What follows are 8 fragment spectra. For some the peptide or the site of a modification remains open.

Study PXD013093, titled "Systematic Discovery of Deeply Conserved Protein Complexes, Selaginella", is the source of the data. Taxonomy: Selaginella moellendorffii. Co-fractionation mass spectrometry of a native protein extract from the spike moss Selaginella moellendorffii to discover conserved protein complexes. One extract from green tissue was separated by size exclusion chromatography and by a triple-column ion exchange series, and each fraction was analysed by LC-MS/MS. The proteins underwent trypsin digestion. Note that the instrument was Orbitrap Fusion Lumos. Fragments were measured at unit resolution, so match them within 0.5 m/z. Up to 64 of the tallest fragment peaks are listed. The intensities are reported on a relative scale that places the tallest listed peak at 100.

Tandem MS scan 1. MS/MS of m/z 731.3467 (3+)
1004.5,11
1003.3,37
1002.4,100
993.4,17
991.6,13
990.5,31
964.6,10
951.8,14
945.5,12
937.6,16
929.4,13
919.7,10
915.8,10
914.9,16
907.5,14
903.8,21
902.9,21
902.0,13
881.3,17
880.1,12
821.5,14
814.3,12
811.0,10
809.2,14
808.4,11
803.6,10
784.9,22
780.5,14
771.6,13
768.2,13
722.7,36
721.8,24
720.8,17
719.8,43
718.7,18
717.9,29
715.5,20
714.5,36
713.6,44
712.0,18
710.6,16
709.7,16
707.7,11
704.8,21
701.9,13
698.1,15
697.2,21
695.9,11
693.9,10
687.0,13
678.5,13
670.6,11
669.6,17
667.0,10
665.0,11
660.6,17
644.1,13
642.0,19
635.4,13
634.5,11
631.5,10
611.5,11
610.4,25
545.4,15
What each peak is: none made
Possible sequences: no reliable match

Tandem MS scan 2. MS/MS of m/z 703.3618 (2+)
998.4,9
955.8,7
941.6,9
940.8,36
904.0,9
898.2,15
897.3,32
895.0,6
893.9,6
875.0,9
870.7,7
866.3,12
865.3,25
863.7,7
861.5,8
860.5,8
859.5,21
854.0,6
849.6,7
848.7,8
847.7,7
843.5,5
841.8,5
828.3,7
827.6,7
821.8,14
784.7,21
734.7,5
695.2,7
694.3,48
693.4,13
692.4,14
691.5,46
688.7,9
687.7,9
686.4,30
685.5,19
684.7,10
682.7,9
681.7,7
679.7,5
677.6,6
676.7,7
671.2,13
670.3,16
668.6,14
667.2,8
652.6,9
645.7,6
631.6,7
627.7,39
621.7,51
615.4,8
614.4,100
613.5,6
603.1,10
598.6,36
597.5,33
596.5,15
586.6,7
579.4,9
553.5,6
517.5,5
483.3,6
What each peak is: none made
Possible sequences: no peptide assigned

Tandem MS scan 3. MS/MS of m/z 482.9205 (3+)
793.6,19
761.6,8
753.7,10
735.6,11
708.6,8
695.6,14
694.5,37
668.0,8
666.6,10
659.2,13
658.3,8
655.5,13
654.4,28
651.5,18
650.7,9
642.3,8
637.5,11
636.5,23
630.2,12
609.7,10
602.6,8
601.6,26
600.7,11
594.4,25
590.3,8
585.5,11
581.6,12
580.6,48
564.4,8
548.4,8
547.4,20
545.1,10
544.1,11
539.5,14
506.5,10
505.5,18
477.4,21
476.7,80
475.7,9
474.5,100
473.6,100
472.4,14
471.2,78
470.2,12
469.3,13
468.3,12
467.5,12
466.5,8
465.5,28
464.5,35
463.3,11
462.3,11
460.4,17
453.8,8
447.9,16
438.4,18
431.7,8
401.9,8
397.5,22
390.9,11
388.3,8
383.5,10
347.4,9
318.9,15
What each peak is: 438.4 y4; 654.4 y6; 609.7 y10++; 547.4 b4; 694.5 b5; 793.6 b6; 397.5 b6++; 505.5 b8++; 388.3 a3 or b6-H2O++; 548.4 b4 13C; 655.5 y6 13C; 695.6 b5 13C
Possible sequences: {"KTWMFVDTPPPK": "50%"}

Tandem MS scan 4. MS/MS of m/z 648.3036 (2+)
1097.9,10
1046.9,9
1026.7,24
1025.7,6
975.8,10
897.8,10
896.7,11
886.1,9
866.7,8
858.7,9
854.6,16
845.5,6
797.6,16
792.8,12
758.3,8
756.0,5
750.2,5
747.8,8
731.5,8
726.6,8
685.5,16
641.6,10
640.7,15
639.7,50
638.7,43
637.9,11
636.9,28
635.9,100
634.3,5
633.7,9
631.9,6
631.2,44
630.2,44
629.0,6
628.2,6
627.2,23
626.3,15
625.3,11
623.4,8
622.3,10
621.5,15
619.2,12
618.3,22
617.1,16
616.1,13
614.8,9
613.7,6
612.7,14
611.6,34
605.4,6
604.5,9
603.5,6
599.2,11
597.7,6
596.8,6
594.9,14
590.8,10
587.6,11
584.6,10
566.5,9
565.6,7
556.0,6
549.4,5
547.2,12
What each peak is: none made
Possible sequences: unidentified

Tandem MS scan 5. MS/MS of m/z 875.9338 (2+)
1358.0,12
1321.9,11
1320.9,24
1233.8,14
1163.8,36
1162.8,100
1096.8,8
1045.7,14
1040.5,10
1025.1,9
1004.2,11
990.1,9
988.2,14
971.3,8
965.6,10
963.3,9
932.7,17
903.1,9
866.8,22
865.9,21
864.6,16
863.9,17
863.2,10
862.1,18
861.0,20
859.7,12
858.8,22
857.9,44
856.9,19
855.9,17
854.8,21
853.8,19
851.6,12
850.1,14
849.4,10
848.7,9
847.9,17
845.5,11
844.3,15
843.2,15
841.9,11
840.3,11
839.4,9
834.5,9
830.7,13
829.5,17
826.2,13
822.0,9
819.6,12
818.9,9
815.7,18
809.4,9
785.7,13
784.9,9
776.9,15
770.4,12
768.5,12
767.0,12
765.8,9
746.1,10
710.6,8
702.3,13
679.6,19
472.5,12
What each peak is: 1162.8 y10; 710.6 y13++; 746.1 y14++; 866.8 parent-H2O++; 1163.8 y10 13C
Possible sequences: {"FIAVSAPWGGSVQEM(+15.99)R": "60%"}

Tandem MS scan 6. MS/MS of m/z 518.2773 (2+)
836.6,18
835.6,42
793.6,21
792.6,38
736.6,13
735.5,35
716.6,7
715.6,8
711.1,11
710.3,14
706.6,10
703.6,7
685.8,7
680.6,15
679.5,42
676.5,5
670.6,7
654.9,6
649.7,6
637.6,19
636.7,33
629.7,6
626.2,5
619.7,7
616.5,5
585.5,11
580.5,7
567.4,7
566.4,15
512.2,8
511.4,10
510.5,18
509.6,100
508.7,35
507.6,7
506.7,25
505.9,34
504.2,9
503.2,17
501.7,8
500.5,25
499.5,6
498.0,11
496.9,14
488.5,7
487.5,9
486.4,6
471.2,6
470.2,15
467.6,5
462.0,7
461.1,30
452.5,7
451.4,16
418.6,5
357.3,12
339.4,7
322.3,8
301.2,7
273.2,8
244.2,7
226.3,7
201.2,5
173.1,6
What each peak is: 322.3 y2; 451.4 y3; 566.4 y4; 679.5 y5; 792.6 y6; 461.1 y7++; 244.2 b2; 357.3 b3; 585.5 b5; 226.3 b2-H2O; 339.4 b3-H2O; 509.6 parent-H2O++; 680.6 y5 13C; 793.6 y6 13C
Possible sequences: {"DKIIDEFR": "90%"}

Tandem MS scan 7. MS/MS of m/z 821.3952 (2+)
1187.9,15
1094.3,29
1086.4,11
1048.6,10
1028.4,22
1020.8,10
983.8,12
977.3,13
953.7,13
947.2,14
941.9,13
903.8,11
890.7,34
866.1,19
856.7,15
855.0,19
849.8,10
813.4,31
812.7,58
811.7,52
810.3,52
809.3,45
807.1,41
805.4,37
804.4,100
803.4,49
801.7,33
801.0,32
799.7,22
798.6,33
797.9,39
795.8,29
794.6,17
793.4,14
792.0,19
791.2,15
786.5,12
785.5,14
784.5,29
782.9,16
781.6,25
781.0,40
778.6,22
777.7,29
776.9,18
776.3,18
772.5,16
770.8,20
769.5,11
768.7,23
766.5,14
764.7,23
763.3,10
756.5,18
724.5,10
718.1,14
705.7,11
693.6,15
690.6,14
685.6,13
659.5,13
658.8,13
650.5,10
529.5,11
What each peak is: none made
Possible sequences: not identified

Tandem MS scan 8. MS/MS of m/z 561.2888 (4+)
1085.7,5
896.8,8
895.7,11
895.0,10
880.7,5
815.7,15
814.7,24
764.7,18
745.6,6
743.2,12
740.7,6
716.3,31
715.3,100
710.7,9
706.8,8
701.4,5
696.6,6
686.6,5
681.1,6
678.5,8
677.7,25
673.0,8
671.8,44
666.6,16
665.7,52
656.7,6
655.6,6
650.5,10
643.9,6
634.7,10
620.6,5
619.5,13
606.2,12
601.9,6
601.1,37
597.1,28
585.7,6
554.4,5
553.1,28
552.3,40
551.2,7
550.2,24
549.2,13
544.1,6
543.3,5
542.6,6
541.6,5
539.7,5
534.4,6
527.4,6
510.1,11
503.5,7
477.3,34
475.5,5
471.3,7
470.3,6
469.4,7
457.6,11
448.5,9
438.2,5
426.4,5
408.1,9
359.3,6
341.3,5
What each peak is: 601.1 y11++; 665.7 y12++; 477.3 y13+++; 764.7 y14++; 510.1 y14+++; 677.7 y18+++; 710.7 y19+++; 552.3 b5; 814.7 b7; 895.7 b8-H2O; 715.3 b6 or y13++; 815.7 b7 13C; 896.8 b8-H2O 13C
Possible sequences: {"IVELPYVVESDVTDGRHEGK": "80%"}